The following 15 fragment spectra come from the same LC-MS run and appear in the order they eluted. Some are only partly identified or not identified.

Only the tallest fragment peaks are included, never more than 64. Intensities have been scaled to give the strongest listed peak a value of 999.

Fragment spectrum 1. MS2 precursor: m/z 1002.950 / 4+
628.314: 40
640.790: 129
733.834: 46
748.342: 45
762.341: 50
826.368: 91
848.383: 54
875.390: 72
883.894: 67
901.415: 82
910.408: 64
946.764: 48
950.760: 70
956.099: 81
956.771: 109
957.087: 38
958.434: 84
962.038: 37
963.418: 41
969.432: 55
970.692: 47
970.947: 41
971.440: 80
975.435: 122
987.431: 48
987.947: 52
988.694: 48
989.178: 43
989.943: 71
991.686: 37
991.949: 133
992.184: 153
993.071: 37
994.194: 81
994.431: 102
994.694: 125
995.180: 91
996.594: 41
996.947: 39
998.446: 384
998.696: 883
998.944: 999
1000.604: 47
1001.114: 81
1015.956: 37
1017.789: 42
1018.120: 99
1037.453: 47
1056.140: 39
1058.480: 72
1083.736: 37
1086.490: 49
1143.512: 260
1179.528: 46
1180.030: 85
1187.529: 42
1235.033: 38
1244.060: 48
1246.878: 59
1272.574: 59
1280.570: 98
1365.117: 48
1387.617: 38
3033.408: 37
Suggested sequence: none found

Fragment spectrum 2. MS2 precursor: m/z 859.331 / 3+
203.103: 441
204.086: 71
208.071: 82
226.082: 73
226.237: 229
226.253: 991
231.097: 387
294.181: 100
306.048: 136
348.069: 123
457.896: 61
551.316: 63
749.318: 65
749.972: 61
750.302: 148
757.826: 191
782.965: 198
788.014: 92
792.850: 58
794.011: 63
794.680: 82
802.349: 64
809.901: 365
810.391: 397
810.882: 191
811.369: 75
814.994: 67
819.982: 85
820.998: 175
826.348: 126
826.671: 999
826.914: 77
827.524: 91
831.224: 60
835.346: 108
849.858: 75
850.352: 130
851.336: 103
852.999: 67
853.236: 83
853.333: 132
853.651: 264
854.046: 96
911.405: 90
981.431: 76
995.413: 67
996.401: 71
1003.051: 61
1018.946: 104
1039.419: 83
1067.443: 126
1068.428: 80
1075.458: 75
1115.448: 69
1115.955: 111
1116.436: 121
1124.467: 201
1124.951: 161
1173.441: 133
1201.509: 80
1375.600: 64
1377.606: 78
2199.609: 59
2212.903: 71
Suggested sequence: TENGSADDS[Phospho]KTNGS[Phospho]AEDGEKEFK, 0.20; TENGSADDSKT[Phospho]NGS[Phospho]AEDGEKEFK, 0.20; TENGSADDS[Phospho]KT[Phospho]NGSAEDGEKEFK, 0.05
The doubt is over which residue is modified.
Peak assignments (top candidate):
- p-H3PO4³⁺, 826.671
- a2, 203.103
- b2, 231.097
- p-NH3³⁺, 853.651
- y21²⁺, 1173.441
- y2, 294.181
- y18-H3PO4²⁺, 995.413
- y4, 551.316

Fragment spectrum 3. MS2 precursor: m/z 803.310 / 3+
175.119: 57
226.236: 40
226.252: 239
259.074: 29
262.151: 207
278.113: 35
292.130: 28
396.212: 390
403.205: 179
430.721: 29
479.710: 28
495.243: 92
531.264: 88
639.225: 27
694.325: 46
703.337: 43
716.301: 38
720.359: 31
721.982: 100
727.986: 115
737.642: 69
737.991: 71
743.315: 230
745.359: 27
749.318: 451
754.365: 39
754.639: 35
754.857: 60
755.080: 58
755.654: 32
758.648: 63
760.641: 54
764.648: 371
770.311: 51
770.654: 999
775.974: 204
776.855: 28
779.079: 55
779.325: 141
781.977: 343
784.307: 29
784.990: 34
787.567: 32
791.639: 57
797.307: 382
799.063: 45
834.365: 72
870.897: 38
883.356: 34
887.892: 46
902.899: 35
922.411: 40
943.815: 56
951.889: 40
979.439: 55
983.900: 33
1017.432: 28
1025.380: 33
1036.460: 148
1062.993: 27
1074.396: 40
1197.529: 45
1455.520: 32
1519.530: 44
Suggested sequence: EM[Oxidation]NDHDM[Oxidation]SSLEES[Phospho]PRFESR, 0.99
PTMs: oxidation on M2, oxidation on M7 and phosphorylation on S13
Calculated monoisotopic mass: 2406.9094 Da
Bond coverage: 6 of 18
Peak assignments:
- p-H3PO4³⁺, 770.654
- y6²⁺, 396.212
- p-H2O³⁺, 797.307
- p-CH4SO³⁺, 781.977
- y2, 262.151
- y8-H3PO4²⁺, 495.243
- y14-H3PO4²⁺, 834.365
- y1, 175.119
- b13-H3PO4, 1519.530
- y12-H3PO4²⁺, 703.337
- y15²⁺, 951.889
- y15-H3PO4²⁺, 902.899
- y14²⁺, 883.356
- b2-H2O, 259.074
- y7-H3PO4²⁺, 430.721
- y17-H3PO4²⁺, 1017.432
- y13-H3PO4²⁺, 776.855
- y7²⁺, 479.710

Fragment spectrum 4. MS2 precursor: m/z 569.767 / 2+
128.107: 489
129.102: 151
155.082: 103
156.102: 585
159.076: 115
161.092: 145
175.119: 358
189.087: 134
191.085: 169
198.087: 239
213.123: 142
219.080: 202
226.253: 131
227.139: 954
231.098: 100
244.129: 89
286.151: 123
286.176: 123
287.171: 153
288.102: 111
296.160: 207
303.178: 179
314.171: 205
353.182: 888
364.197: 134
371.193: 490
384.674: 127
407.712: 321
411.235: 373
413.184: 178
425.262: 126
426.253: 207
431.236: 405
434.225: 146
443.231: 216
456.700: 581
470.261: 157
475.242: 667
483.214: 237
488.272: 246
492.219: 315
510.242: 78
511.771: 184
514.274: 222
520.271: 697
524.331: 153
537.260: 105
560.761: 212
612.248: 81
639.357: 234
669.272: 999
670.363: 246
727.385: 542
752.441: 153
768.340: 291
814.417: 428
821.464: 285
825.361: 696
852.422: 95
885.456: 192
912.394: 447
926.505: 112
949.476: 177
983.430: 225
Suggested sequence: none found

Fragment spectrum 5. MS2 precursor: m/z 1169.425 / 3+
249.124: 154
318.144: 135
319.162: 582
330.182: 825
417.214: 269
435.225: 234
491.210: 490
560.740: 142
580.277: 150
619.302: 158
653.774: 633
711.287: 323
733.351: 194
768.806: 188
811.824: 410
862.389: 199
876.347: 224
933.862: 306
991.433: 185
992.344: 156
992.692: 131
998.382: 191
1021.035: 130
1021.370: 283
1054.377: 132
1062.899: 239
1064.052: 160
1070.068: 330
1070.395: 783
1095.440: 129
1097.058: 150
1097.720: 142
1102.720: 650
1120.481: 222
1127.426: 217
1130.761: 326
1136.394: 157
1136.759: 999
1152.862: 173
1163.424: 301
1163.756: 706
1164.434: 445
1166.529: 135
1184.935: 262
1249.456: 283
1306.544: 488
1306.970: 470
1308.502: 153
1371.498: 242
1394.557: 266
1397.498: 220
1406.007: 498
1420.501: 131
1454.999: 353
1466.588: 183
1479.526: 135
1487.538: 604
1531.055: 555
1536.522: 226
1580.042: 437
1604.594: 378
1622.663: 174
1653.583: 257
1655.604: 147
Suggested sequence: not identified

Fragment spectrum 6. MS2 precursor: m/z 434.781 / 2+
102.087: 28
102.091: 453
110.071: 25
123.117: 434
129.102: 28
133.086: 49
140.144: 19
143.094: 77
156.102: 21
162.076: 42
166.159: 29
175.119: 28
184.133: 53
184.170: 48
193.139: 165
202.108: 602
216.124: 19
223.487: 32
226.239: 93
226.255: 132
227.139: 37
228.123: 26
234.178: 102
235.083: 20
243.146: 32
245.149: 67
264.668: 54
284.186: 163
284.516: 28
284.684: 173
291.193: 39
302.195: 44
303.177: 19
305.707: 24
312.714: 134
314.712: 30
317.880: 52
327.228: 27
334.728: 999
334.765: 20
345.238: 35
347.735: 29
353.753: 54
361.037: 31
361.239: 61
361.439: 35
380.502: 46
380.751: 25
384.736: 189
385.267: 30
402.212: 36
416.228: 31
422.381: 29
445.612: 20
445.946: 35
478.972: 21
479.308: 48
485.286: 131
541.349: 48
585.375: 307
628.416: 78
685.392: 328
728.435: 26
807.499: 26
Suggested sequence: unassigned

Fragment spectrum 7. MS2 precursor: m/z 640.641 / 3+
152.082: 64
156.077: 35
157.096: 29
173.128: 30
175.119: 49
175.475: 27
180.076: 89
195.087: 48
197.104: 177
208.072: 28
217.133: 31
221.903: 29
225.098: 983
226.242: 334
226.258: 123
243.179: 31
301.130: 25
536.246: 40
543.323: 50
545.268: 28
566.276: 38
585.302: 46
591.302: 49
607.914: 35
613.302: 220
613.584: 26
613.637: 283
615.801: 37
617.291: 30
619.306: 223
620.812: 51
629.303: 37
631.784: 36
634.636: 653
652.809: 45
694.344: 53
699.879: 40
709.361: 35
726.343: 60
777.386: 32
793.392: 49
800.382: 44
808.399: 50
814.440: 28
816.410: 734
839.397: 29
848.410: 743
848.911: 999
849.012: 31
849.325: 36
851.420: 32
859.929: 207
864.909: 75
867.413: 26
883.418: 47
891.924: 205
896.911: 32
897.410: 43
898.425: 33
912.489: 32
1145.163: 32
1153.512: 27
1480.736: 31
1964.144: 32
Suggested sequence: HSPFFAGYRPQFYM[Oxidation]R, 0.70
Peak assignments:
- y13²⁺ isotope, 848.911
- b2, 225.098
- y13²⁺, 848.410
- y13-CH4SO²⁺, 816.410
- p-H2O³⁺, 634.636
- p-CH4SO³⁺, 619.306
- y14-CH4SO²⁺, 859.929
- y14²⁺, 891.924
- a2, 197.104
- y11²⁺, 726.343
- y11-CH4SO²⁺, 694.344
- y10-CH4SO²⁺, 620.812
- y6-CH4SO, 793.392
- y1, 175.119
- y14-NH3²⁺, 883.418
- y10²⁺, 652.809
- internal PQFY, 536.246
- y9²⁺, 617.291

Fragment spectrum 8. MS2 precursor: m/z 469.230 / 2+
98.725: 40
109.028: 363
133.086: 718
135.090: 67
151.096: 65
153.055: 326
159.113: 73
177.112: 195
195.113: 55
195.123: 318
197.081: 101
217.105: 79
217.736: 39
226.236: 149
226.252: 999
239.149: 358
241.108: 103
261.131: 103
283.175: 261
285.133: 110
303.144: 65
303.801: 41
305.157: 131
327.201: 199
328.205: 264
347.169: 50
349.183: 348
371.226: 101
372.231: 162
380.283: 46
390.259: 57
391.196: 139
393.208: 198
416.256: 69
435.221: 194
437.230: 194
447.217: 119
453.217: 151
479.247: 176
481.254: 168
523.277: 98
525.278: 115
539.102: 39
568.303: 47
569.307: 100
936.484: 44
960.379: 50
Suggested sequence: no confident match

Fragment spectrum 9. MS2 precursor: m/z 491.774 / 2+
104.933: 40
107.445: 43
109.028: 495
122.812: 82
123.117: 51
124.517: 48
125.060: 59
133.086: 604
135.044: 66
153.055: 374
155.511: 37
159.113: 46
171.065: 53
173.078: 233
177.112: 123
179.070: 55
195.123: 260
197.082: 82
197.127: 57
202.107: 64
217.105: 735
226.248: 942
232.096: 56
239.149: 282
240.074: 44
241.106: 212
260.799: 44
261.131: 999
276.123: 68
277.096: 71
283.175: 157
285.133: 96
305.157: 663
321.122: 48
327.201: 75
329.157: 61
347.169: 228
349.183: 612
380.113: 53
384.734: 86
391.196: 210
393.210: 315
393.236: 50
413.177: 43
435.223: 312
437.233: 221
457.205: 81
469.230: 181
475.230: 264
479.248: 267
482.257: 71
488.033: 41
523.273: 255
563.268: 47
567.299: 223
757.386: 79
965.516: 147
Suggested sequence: unidentified

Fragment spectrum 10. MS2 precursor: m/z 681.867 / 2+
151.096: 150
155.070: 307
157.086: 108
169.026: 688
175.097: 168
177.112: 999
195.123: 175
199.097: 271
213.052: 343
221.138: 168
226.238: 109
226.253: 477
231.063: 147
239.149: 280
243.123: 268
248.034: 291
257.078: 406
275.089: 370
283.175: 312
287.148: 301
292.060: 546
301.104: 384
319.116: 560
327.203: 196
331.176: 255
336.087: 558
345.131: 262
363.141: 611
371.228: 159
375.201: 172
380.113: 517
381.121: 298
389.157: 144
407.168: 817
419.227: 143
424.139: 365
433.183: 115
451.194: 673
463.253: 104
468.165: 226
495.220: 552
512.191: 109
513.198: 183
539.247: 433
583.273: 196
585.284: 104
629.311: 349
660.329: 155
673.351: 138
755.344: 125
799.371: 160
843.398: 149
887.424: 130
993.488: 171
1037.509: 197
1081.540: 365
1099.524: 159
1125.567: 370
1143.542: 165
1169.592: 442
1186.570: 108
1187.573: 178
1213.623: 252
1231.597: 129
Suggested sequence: no confident match

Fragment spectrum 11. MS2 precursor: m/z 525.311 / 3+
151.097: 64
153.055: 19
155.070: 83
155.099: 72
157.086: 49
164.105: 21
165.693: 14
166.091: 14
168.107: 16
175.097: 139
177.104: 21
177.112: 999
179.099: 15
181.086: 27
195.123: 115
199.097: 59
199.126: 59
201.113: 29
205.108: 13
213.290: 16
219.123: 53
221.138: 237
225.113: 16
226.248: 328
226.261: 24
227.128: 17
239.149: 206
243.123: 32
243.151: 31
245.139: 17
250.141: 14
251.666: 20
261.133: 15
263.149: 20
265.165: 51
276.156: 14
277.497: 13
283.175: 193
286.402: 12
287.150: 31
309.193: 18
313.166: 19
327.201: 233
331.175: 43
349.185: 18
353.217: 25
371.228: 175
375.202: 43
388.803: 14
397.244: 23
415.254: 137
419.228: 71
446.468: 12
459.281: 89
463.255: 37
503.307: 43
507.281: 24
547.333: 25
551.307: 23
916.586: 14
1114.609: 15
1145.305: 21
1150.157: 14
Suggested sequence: no peptide assigned

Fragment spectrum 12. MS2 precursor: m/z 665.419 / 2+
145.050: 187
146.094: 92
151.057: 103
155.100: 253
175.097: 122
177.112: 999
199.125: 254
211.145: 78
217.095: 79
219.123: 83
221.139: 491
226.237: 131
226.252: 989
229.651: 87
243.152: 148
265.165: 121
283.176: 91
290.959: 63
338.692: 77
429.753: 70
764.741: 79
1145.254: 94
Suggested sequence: none found

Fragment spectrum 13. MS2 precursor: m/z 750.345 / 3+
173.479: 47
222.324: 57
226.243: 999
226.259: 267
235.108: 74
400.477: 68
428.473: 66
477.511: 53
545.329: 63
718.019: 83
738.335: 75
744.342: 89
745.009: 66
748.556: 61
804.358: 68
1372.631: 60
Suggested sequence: no reliable match

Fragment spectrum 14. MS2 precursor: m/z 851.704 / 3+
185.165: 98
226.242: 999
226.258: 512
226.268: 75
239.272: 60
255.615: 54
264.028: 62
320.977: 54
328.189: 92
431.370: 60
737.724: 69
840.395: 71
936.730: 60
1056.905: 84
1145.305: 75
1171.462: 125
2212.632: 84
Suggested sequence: unassigned

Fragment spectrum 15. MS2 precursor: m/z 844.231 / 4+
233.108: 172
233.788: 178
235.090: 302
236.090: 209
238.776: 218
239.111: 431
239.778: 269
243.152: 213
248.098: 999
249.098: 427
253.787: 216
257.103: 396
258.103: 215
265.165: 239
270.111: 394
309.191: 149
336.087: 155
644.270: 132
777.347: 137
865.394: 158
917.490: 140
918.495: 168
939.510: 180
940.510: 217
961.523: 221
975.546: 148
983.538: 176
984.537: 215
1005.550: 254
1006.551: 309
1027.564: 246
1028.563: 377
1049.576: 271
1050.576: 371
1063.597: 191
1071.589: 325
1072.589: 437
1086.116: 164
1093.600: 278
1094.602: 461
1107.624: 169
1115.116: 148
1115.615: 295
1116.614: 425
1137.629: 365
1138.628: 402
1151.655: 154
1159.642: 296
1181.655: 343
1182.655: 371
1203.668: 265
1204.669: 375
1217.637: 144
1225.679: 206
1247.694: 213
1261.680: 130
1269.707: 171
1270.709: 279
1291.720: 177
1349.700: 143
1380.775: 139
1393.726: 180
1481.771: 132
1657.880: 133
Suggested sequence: unidentified

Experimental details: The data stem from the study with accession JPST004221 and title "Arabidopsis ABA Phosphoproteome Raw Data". Organism of origin: Arabidopsis thaliana. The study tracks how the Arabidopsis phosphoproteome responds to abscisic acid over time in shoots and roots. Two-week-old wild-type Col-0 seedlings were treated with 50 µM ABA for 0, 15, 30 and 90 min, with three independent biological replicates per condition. Conditions of this sample: strain: Col-0; genotype: wild type; material: shoot; treatment: abscisic acid (ABA); dose: 50 µM; time: 90 min; extract: phosphopeptide enrichment (HAMMOC). enzyme=trypsin. Acquired on Q Exactive with HCD.